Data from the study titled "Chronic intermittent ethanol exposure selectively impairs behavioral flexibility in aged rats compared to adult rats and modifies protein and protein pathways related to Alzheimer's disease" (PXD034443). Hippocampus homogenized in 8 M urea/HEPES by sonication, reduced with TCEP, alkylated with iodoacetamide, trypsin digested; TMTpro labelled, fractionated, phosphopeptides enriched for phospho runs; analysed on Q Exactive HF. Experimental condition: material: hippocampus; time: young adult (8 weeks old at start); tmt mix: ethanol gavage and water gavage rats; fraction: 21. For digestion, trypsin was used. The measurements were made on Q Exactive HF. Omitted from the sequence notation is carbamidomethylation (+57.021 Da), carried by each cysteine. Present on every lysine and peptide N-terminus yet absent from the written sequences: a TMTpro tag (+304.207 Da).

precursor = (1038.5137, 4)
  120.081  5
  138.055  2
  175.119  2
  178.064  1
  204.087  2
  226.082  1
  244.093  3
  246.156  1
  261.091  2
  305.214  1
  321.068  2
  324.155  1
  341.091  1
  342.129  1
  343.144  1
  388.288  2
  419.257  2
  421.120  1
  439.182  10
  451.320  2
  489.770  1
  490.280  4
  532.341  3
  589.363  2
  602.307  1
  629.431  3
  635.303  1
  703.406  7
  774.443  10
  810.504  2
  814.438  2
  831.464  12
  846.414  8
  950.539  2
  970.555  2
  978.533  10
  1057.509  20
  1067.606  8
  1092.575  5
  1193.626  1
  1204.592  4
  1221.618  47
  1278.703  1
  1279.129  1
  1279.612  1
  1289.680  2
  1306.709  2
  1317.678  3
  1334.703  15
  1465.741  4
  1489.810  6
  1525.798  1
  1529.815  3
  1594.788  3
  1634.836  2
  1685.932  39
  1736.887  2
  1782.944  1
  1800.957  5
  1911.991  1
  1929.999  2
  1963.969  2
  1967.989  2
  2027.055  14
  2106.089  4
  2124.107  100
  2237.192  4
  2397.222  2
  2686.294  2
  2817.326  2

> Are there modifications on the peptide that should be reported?
No modifications to list.

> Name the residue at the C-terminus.
Arginine, written R.

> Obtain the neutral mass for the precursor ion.
4150.026 Da [(m/z − 1.00728) × 4].

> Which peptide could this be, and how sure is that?
NIGNAGFNEIMECCLPPEDPVKPNPGSDMIAR
Confidence: 0.99

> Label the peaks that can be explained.
y1 (175.119); y2 (246.156); y4 (490.280); y8 (846.414); y10 (1057.509); y11 (1489.810); y13 (1685.932); y14 (1800.957); y15 (1929.999); y16 (2027.055); y17 (2124.107); y18 (2237.192); y19 (2397.222); y20²⁺ (1279.129); y21 (2686.294); y22 (2817.326); b1 (419.257); b2 (532.341); b3 (589.363); b4 (703.406); b5 (774.443); b6 (831.464); b7 (978.533); b8 (1092.575); b9 (1221.618); b10 (1334.703); b11 (1465.741); b12 (1594.788); y14-H2O (1782.944); y15-H2O (1911.991); y17-H2O (2106.089); b6-NH3 (814.438); b9-NH3 (1204.592); b10-NH3 (1317.678); a7 (950.539); a9 (1193.626); a10 (1306.709); internal NE-H2O (226.082); internal NE (244.093); internal ME (261.091); internal CC (321.068); internal PPE (324.155); internal PED (342.129); internal MEC (421.120); internal PPED (439.182); internal PVK (629.431); internal PPEDPV (635.303); internal PEDPVK (970.555); imm F (120.081); tag ion (305.214)